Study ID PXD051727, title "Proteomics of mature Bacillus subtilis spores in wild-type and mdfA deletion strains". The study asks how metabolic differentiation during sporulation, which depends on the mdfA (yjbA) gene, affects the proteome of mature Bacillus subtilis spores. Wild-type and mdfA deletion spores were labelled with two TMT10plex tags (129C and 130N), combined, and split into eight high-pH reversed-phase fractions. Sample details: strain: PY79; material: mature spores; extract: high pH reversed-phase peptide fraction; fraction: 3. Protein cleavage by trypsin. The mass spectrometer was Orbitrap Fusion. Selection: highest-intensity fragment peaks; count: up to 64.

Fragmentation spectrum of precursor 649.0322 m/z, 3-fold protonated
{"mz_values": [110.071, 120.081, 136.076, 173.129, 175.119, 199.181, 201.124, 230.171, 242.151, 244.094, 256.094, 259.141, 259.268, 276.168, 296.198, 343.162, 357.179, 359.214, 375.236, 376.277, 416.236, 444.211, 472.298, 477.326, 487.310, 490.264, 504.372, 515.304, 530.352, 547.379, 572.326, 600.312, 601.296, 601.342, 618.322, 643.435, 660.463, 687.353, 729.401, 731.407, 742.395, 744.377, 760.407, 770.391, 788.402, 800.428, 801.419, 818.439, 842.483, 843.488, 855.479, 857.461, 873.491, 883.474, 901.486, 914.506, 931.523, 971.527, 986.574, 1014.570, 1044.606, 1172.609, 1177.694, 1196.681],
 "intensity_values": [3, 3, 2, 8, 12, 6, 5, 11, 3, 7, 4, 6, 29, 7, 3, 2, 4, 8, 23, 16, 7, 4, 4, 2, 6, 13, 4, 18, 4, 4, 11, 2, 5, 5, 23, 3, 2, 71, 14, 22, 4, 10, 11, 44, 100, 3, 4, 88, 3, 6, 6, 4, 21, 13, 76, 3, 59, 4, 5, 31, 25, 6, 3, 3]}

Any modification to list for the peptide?
Affirmative: a TMT 6/10/11-plex tag on the N-terminus.

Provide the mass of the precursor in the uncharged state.
(m/z − 1.00728) × 3 = 1944.075 Da.

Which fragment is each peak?
175.119: y1
276.168: y2
375.236: y3
490.264: y4
618.322: y5
731.407: y6
818.439: y7
931.523: y8
1044.606: y9
359.214: b1
416.236: b2
515.304: b3
572.326: b4
687.353: b5
788.402: b6
901.486: b7
1014.570: b8
259.141: y2-NH3
600.312: y5-H2O
601.296: y5-NH3
800.428: y7-H2O
801.419: y7-NH3
770.391: b6-H2O
883.474: b7-H2O
1196.681: b10-H2O
487.310: a3
760.407: a6
873.491: a7
986.574: a8
173.129: int(IS-CO)
201.124: int(IS)
242.151: int(LQ)
244.094: int(QD)
343.162: int(QDV)
357.179: int(LQD)
444.211: int(SLQD)
230.171: whole tag

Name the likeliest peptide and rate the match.
(tmt)-EGVGDTLLISLQDVTR - confident